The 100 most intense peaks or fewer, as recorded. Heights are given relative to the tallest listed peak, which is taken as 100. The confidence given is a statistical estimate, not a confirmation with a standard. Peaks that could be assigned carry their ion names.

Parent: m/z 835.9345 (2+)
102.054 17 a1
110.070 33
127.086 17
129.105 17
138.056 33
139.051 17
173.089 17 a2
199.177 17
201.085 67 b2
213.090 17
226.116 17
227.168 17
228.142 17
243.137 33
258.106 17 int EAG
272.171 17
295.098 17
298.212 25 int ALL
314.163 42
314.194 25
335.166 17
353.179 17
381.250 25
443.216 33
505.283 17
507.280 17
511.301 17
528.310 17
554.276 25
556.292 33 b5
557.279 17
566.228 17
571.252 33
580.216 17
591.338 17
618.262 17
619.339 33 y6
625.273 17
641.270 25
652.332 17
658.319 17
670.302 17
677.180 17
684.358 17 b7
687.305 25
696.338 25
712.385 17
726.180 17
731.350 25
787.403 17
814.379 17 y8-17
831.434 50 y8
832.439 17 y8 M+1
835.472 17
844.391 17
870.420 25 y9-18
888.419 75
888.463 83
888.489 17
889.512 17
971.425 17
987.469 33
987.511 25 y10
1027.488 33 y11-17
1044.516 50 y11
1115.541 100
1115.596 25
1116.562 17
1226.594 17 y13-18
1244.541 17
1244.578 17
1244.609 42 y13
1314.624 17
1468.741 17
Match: EALLEAGVGPDNGVTTK
Posterior probability: 90%
Precursor mass error: +1.3 ppm
Cleavages seen: 7 of 16
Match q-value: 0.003

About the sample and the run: The sample was sourced from Cannabis sativa. Recorded for this sample: material: hypocotyl; treatment: cadmium + silicon. Proteins were subjected to digestion with trypsin. Fragment spectra were generated by CID and measured on TripleTOF 6600.